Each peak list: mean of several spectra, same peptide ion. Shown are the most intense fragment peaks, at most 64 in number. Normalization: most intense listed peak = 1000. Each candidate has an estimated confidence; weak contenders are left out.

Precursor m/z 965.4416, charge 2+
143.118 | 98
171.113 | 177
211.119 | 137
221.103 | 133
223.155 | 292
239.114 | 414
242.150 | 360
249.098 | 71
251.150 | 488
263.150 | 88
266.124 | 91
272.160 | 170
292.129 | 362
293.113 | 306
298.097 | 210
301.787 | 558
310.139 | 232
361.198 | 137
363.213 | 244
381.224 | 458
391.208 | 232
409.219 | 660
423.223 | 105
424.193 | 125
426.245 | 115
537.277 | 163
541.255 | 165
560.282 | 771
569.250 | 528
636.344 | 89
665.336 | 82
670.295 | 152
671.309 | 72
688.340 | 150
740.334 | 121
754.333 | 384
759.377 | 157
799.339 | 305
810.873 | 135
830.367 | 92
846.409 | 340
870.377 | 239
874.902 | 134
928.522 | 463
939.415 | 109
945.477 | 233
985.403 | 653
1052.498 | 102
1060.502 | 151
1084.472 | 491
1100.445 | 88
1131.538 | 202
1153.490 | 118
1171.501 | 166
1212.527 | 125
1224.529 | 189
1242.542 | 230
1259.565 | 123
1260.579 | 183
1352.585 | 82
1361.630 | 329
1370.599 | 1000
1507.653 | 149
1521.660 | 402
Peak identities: 310.14 [y_2 +QY]; 423.22 [y_3 +I]; 560.28 [y_4 +H]; 688.34 [y_5 +Q]; 759.38 [y_6 +A]; 846.41 [y_7 +S]; 945.48 [y_8 +V]; 1060.50 [y_9 +D]; 1131.54 [y_10 +A]; 1260.58 [y_11 +E]; 1361.63 [y_12 +T]; 1521.66 [y_13 +C[+57.0215]]; 171.11 [b_2 +VA]; 272.16 [b_3 +T]; 409.22 [b_4 +H]; 569.25 [b_5 +C[+57.0215]]; 670.30 [b_6 +T]; 799.34 [b_7 +E]; 870.38 [b_8 +A]; 985.40 [b_9 +D]; 1084.47 [b_10 +V]; 1171.50 [b_11 +S]; 1242.54 [b_12 +A]; 1370.60 [b_13 +Q]; 1507.65 [b_14 +H]; 754.33 [b_14^2]; 810.87 [b_15^2 +I]; 874.90 [b_16^2 +Q]; 292.13 [y_2-18]; 293.11 [y_2-17]; 671.31 [y_5-17]; 391.21 [b_4-18]; 1153.49 [b_11-18]; 1224.53 [b_12-18]; 1352.59 [b_13-18]; 143.12 [a_2]; 381.22 [a_4]; 541.26 [a_5]; 211.12 [internal TH-28]; 221.10 [internal TH-18]; 223.16 [internal HI-28]; 239.11 [internal TH]; 242.15 [internal IQ]; 251.15 [internal HI]; 266.12 [internal QH]; 298.10 [internal HC[+57.0215]]; 424.19 [internal SAQH]
Sequences that fit:
1. VATHC[+57.0215]TEADVSAQHIQY | almost certain
Calculated monoisotopic mass: 1928.8687 Da
Protein's organism: Escherichia coli
Order taken from the database: V1-A2

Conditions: Taxonomy: Escherichia coli. How were the ions fragmented? By HCD.